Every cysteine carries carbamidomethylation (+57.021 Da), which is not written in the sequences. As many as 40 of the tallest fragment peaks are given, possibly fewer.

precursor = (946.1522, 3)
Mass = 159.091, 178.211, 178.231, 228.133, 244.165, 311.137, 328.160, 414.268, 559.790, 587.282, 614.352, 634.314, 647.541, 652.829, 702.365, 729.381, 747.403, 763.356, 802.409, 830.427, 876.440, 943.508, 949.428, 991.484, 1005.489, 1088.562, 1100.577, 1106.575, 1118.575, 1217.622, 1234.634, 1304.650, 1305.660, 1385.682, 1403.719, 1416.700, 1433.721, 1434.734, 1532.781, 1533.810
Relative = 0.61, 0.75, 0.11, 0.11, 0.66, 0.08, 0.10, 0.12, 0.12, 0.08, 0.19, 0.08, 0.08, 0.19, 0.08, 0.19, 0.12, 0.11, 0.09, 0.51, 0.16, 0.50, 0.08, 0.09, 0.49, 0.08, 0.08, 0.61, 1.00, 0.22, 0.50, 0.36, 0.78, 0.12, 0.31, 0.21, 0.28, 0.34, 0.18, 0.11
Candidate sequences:
* IK[GG]DYLEELWVQAQYITDAEGLPK - 0.99
Chemical formula: C130H198N30O41
Theoretical neutral mass: 2835.4331 Da
Precursor mass error: +0.6 ppm
Backbone bonds with an ion: 16 of 22
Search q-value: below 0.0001
Protein: E3 ubiquitin-protein ligase RNF213 (RNF213, Q63HN8)
Protein's organism: Homo sapiens
Neutral mass: 2835.435 Da
Identified fragments:
244.165	y2
414.268	y4
614.352	y6
729.381	y7
830.427	y8
943.508	y9
1106.575	y10
1234.634	y11
1305.660	y12
1433.721	y13
1532.781	y14
634.314	b4
747.403	b5
876.440	b6
1005.489	b7
1118.575	b8
559.790	b8++
1304.650	b9
652.829	b9++
1403.719	b10
702.365	b10++
1088.562	y10-H2O
1416.700	y13-NH3
228.133	VQ internal
328.160	QAQ internal
159.091	immonium W
1434.734	y13 isotope

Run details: The sample is from Homo sapiens. Experimental condition: strain: HEK293T; material: cells; genotype: mysterin RING finger mutant (H4014N) overexpression; extract: K-ε-GG ubiquitin remnant peptide enrichment. Digestion enzyme: trypsin. For these measurements the instrument was Orbitrap Fusion Lumos and fragmentation was done by HCD.